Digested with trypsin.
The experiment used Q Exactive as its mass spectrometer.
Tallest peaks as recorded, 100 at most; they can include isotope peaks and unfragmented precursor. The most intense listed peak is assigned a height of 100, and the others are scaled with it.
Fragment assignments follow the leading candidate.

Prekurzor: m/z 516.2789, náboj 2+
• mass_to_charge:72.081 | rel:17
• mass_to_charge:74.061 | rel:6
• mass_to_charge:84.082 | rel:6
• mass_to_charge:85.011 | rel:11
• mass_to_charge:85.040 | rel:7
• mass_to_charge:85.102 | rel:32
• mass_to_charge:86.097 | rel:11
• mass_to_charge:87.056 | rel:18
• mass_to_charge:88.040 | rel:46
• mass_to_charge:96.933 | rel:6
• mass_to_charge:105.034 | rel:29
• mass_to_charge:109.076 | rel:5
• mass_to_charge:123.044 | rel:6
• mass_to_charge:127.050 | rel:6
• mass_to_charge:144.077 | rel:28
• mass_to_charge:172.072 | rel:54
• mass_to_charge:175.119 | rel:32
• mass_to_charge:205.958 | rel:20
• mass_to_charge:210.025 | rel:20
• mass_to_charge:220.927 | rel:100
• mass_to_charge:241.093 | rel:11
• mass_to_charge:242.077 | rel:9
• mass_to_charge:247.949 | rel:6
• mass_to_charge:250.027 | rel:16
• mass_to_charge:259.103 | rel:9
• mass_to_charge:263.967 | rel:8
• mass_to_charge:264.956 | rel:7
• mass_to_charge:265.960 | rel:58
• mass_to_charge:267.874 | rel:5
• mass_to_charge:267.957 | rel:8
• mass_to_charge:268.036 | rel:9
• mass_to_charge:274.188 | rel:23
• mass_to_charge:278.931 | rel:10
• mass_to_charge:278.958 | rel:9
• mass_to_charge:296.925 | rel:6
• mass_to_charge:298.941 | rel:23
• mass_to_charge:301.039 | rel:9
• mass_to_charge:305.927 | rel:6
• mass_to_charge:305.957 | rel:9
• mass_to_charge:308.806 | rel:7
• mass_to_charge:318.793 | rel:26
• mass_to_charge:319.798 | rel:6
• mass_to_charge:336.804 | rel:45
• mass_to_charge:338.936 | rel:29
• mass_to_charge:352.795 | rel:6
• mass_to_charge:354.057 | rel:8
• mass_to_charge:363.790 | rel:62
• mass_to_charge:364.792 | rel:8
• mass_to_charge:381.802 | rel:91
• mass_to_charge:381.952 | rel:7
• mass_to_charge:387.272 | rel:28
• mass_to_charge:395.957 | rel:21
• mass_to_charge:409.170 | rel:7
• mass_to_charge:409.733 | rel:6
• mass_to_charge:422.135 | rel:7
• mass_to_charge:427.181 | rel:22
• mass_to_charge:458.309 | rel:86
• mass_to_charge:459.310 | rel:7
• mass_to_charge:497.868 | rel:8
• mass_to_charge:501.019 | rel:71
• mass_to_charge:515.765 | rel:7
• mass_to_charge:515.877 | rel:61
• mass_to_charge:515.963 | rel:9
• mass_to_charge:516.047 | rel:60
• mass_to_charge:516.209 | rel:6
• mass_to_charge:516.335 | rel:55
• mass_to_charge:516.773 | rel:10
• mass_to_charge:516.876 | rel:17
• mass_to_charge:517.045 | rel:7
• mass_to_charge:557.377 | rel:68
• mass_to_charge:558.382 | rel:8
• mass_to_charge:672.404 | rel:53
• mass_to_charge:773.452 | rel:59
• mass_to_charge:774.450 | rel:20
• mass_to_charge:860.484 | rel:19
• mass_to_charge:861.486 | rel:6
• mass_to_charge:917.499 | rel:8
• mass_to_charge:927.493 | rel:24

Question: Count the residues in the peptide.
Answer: It contains 10 residues.

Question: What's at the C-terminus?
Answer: Arginine [R].

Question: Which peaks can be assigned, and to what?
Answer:
y(1) +R	175.119
y(2) +V	274.188
y(3) +L	387.272
y(4) +A	458.309
y(5) +V	557.377
y(6) +D	672.404
y(7) +T	773.452
y(8) +S	860.484
y(9) +G	917.499
b(2) +NG	172.072
b(3) +S	259.103
b(3)-H2O	241.093
b(3)-NH3	242.077
a(1)	87.056
a(2)	144.077
V immonium	72.081
T immonium	74.061
L/I immonium	86.097
D immonium	88.040
y(4) iso1	459.310
y(5) iso1	558.382
y(7) iso1	774.450
y(8) iso1	861.486

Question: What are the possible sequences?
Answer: NGSTDVALVR
Confidence: 99%

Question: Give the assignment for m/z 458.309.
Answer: Assignment for m/z 458.309: y(4), i.e. the last 4 residues (ALVR), charge 1+.

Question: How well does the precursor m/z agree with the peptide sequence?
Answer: The mass error is +2.4 ppm, as the calculated m/z is 516.2776.

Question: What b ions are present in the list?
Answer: b2 and b3.